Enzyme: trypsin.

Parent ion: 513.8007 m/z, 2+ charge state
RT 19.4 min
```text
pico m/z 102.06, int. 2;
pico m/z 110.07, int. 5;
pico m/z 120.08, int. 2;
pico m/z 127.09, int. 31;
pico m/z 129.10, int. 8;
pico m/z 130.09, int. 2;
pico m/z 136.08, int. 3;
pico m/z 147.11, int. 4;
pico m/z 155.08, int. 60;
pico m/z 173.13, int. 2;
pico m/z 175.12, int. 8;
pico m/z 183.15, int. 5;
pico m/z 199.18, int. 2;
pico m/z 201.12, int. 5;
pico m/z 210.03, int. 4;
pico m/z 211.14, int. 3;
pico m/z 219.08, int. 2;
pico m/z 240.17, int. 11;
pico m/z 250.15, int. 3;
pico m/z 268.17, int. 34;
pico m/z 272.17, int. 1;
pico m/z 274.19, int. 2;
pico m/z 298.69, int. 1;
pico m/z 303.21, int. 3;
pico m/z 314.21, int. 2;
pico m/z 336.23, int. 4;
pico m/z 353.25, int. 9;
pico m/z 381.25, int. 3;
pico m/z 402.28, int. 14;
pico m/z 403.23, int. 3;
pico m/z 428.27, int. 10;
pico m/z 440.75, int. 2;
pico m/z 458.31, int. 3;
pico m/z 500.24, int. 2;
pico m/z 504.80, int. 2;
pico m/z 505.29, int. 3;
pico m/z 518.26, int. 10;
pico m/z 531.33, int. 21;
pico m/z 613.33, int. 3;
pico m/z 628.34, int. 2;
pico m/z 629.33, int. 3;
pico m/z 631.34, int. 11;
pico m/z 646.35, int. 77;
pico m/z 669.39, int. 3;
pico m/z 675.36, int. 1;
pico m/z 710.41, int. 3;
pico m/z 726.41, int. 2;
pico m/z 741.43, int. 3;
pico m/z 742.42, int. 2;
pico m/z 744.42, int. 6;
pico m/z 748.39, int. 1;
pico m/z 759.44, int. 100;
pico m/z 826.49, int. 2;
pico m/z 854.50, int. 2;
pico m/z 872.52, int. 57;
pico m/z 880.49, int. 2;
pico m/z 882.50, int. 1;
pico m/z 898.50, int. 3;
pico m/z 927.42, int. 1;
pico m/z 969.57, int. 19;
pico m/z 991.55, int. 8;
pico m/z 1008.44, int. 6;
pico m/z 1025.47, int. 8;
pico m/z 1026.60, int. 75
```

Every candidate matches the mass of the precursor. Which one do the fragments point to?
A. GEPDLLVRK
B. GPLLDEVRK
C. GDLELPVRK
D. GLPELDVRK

Candidate B.

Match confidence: secure
Matched peaks: imm(E) 102.06, a2 127.09, y1-H2O 129.10, y1-NH3 130.09, y1 147.11, b2 155.08, internal PL-CO 183.15, internal PL 211.14, a3 240.17, b3-H2O 250.15, b3 268.17, y2 303.21, a4 353.25, b4 381.25, y3 402.28, b8++ 440.75, prec-H2O++ 504.80, prec-NH3++ 505.29, y4 531.33, y5-H2O 628.34, y5-NH3 629.33, y5 646.35, y6-H2O 741.43, y6 759.44, y7 872.52, b8 880.49, y8 969.57, prec 1026.60